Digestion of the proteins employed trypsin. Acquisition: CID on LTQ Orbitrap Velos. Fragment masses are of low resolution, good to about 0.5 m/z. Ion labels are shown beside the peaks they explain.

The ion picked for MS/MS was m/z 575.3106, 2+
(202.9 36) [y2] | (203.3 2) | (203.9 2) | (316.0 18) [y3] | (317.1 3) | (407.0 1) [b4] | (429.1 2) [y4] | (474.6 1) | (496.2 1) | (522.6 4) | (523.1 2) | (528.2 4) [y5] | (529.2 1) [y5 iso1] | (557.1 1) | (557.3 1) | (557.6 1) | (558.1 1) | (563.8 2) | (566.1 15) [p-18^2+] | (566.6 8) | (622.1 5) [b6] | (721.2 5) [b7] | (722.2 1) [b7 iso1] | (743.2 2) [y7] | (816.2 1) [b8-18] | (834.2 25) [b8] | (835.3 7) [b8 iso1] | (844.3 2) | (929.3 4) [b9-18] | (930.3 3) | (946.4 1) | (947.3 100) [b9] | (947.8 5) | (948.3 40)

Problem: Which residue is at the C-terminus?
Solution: It is serine (S).

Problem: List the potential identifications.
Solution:
1. YAATSQVLLPS (confidence 99%)

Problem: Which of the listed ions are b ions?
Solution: b4, b6, b7, b8 and b9.

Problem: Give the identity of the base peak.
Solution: That's b9 at m/z 947.3, in other words the first 9 residues (YAATSQVLL), charge 1+.

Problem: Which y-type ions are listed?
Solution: y2, y3, y4, y5 and y7.